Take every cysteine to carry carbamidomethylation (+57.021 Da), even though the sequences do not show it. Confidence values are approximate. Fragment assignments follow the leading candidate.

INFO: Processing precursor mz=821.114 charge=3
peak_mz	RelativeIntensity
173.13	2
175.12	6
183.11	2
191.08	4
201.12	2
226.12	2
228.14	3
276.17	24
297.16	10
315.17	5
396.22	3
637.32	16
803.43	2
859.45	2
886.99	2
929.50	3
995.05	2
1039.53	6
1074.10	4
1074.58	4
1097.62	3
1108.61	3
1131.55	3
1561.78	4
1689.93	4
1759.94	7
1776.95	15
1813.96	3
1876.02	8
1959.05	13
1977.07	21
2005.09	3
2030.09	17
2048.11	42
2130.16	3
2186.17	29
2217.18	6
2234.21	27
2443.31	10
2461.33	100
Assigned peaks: 175.12 (y1 +R); 276.17 (y2 +T); 1097.62 (y9); 1689.93 (y14); 1776.95 (y15 +S); 1876.02 (y16 +V); 1977.07 (y17 +T); 2048.11 (y18 +A); 1074.10 (y19^2 +V); 2234.21 (y20 +S); 228.14 (b3 +AGV); 315.17 (b4 +S); 2186.17 (b21); 1759.94 (y15-NH3); 929.50 (y16-H2O^2); 1959.05 (y17-H2O); 2030.09 (y18-H2O); 2130.16 (y19-NH3); 2217.18 (y20-NH3); 1108.61 (y20-H2O^2); 297.16 (b4-H2O); 396.22 (b5-H2O); 2461.33 (prec); 173.13 (int(TV-CO)); 183.11 (int(TV-H2O)); 201.12 (int(TV))
Best hit: AGVSVATVSHVLNETRPVRPDTR (0.90)
Modified residues: none
Formula: C104H177N35O34
Calculated mass: 2460.3197 Da
Intensity explained: 85%
Cleavages seen: 10 of 22
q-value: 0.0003
Protein match: Ribose operon repressor (rbsR2, A0ABY3Z973)
Position in protein: 34-56
Species: Streptomyces rimosus
Stretches of unproven order: A1-V3, H10-E14, T15-D21

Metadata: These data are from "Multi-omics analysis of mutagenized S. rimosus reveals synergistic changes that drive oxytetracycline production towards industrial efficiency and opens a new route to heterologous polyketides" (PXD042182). Species of origin: Streptomyces rimosus subsp. rimosus. The enzyme used for digestion was trypsin. What were the spectra measured on? Q Exactive HF. Multiply charged fragments may be listed at their singly charged m/z, since the data were charge-deconvoluted.